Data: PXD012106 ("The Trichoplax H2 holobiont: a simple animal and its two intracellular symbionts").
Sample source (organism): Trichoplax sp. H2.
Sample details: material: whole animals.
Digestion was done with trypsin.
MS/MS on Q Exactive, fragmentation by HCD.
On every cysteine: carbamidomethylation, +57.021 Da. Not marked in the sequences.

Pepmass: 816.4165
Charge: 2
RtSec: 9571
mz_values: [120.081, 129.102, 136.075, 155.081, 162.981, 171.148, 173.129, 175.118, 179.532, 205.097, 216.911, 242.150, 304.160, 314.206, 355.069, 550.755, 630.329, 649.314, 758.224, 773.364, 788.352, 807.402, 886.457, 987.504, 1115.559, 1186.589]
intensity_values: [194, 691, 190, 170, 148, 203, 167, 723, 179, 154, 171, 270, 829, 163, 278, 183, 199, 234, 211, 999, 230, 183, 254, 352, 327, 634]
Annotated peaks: y1 (175.118); y6 (773.364); y7 (886.457); y8 (987.504); y9 (1115.559); y10 (1186.589); b2 (205.097); y11-NH3 2+ (649.314); p-H2O 2+ (807.402); internal-IQ (242.150); imm(F) (120.081)
Proposed peptide: FGIQAQTIGHEFQR, 99%
Formula: C73H110N22O21
Theoretical neutral mass: 1630.8216 Da
Mass error: -1.9 ppm
Share of listed intensity explained: 52%
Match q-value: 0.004
Stretches of unproven order: F1-G2, I3-Q4, G9-Q13